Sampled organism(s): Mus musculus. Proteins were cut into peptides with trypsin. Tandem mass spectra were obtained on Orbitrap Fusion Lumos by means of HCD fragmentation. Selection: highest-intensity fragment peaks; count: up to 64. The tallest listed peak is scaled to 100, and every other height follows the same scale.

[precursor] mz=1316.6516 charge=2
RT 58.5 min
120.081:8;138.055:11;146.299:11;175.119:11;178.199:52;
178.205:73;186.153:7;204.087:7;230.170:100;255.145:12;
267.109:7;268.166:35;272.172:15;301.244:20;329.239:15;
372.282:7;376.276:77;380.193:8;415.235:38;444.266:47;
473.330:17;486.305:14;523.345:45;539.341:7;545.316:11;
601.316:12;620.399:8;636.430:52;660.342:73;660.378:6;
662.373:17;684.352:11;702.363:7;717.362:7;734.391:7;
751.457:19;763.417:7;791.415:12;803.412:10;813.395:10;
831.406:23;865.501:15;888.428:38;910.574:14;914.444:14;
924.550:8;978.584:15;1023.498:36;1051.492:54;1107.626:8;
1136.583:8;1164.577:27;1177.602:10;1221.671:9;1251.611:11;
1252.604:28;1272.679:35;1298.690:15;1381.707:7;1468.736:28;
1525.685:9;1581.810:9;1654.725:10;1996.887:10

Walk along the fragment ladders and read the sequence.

The precursor, m/z 1316.6516 with charge state 2+, has neutral mass 2631.289 Da.

y ladder (C-terminus first), start = water + proton (19.018):
y1 376.276: +357.258 = K(+229.16)
y2 523.345: +147.069 = F
y3 636.430: +113.085 = L/I
y4 751.457: +115.027 = D
y5 865.501: +114.044 = N
y6 978.584: +113.083 = L/I
y7 1107.626: +129.042 = E
y8 1221.671: +114.045 = N
y9 1381.707: +160.036 = C(+57.02)
y10 1468.736: +87.029 = S
y11 1581.810: +113.074 = L/I
From: last y ion; to: whole peptide (MH+); difference: 1050.49 = residues left unassigned

b fragments, read from the N-terminus, starting with one proton (1.007):
b1 329.239: +328.232 = V with the terminal +229.16
b2 444.266: +115.027 = D
b3 545.316: +101.050 = T
b4 660.342: +115.026 = D
b5 717.362: +57.020 = G
b6 831.406: +114.044 = N
b7 888.428: +57.022 = G
b8 1051.492: +163.064 = Y
b9 1164.577: +113.085 = L/I
b10 1251.611: +87.034 = S
b12 1525.685: +274.074 = maybe C(+57.02) + N; order not shown
b13 1654.725: +129.040 = E
b ion 1996.887: +342.162 = maybe R + W; order not shown
From the last b ion up to MH+ less water: 617.40 = residues left unassigned

The peptide comes out as (+229.16)-VDTDGNGYISC(+57.02)NELNDLFK(+229.16), calculated mass 2631.289 Da. The mass differences alone cannot distinguish L from I.

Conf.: very high, 99%
Peak labels:
376.276 → y1 +K(+229.16)
523.345 → y2 +F
636.430 → y3 +L
751.457 → y4 +D
865.501 → y5 +N
978.584 → y6 +L
1107.626 → y7 +E
1221.671 → y8 +N
1381.707 → y9 +C(+57.02)
1468.736 → y10 +S
1581.810 → y11 +I
791.415 → y11^2
329.239 → b1 +(+229.16)-V
444.266 → b2 +D
545.316 → b3 +T
660.342 → b4 +D
717.362 → b5 +G
831.406 → b6 +N
888.428 → b7 +G
1051.492 → b8 +Y
1164.577 → b9 +I
1251.611 → b10 +S
1525.685 → b12 +C(+57.02)N
1654.725 → b13 +E
1996.887 → b16 +LND
813.395 → b6-18
301.244 → a1
803.412 → a6
1023.498 → a8
1136.583 → a9
120.081 → imm(F)
230.170 → whole tag